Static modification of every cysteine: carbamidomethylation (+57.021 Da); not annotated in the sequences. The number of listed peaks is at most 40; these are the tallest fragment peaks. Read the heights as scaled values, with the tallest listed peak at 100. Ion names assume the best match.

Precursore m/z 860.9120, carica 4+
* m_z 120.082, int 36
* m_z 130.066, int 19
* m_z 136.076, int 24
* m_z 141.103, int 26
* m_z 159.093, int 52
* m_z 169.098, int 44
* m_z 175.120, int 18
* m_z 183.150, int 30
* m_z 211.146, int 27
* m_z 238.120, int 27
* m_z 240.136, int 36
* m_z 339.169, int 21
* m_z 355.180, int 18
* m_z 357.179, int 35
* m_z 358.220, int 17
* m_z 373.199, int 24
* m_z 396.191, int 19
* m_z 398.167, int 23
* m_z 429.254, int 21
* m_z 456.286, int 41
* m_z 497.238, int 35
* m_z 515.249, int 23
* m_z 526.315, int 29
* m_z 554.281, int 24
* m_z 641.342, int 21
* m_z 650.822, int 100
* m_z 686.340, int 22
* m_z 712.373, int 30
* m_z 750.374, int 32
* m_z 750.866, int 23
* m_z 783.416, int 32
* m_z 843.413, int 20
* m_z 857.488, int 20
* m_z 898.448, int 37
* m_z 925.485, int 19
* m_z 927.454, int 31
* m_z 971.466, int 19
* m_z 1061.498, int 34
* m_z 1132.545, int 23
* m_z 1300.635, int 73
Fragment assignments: 175.12: y1, 526.32: y4, 641.34: y5, 712.37: y6, 783.42: y7, 898.45: y8, 1061.50: y9, 1132.55: y10, 1300.64: y12, 650.82: y12^2, 686.34: y13^2, 750.37: y15^2, 843.41: y16^2, 927.45: y18^2, 515.25: b6, 238.12: b3-H2O, 396.19: b5-H2O, 497.24: b6-H2O, 925.49: b10-H2O, 141.10: internal AP-CO, 169.10: internal AP, 183.15: internal PI-CO, 211.15: internal PI, 240.14: internal AAP, 355.18: internal PAW, 357.18: internal PSAT, 398.17: internal PGEN, 429.25: internal PIFA, 120.08: imm(F), 136.08: imm(Y), 159.09: imm(W)
Peptide call: SAPSATPIFAPGENCSPAWGAAPAAYDAADTHLR (confidence 0.90)
Mods: only the fixed ones; Formula: C151H222N42O49S; Theoretical neutral mass: 3439.5892 Da; Explained intensity: 83%; Bond coverage: 14 of 33; Order taken from the database: S1-T6, P7-S16, P17-A18, G20-A21, P23-A24, T31-L33

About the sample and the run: Material from Homo sapiens was analysed. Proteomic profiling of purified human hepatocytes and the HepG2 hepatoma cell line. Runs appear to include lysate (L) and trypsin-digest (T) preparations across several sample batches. Experimental condition: method: Q Exactive, LC-MS/MS. Peptides were produced with trypsin as the protease. Peptides were fragmented with HCD.